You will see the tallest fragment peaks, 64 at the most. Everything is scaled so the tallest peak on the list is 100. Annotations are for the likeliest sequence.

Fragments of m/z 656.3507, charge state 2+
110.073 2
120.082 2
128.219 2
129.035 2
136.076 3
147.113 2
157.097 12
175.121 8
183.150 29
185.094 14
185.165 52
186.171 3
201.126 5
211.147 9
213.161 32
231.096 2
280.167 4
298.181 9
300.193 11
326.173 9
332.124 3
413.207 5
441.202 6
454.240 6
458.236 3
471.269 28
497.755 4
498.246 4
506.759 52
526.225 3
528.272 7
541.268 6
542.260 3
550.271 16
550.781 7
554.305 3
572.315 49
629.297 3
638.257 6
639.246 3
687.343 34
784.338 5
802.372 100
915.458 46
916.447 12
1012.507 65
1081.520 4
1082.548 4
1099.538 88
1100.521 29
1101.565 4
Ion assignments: {"175.12": "y1 +R", "471.27": "y4 +PAQ", "572.32": "y5 +T", "687.34": "y6 +D", "802.37": "y7 +D", "915.46": "y8 +I", "458.24": "y8 2+", "1012.51": "y9 +P", "506.76": "y9 2+", "1099.54": "y10 +S", "550.27": "y10 2+", "213.16": "b2 +VI", "300.19": "b3 +S", "454.24": "y4-NH3", "554.31": "y5-H2O", "497.76": "y9-H2O 2+", "498.25": "y9-NH3 2+", "1081.52": "y10-H2O", "541.27": "y10-H2O 2+", "185.17": "a2", "157.10": "SP-CO internal", "185.09": "SP internal", "201.13": "IS internal", "326.17": "PID internal", "413.21": "SPID internal", "441.20": "PIDD internal"}
Match: VISPIDDTPAQR [99%]
Modified residues: none; Molecular formula: C56H94N16O20; Precursor mass error: +2.9 ppm; Cleavages seen: 8 of 11; Observed mass: 1310.687 Da

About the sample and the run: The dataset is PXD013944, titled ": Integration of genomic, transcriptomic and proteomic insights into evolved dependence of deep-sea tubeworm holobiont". Digestion: trypsin. The measurements were made on LTQ Orbitrap.